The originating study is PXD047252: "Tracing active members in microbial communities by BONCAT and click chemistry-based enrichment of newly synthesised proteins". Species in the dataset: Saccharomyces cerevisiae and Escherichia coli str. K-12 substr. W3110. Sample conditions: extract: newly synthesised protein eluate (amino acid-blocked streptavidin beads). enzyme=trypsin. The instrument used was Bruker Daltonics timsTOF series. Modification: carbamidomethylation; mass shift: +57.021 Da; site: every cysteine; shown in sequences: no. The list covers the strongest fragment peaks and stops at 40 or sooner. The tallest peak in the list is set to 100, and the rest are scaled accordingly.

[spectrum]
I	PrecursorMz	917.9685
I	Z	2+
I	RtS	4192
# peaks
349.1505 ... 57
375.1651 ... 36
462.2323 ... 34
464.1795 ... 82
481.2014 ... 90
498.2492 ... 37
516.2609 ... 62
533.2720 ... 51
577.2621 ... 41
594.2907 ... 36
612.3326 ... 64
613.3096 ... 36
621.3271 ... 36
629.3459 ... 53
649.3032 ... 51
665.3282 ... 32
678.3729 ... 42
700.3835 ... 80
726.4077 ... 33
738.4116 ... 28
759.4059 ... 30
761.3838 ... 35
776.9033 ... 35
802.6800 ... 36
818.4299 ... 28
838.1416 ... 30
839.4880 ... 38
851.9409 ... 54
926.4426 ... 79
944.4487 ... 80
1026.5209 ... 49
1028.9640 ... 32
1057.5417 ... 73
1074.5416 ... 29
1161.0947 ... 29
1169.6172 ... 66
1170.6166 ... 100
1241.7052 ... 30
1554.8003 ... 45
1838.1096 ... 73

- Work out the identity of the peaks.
  1170.6166 [b11], 481.2014 [y4], 464.1795 [y4-NH3], 944.4487 [b9], 700.3835 [b7], 926.4426 [b9-H2O], 1057.5417 [b10], 516.2609 [b5], 349.1505 [int(YNA)], 629.3459 [b6], 577.2621 [y5-NH3], 498.2492 [b5-H2O], 594.2907 [y5], 761.3838 [y7-NH3], 462.2323 [int(AIYN)], 665.3282 [y6]

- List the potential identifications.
  TLATELADELLAIYNAN
Confidence in the match: 0.99

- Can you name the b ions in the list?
  b5, b6, b7, b9, b10 and b11.

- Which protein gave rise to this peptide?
  Aminopeptidase N (pepN, P04825, Escherichia coli), residues 647 to 663.

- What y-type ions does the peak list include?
  y4, y5 and y6.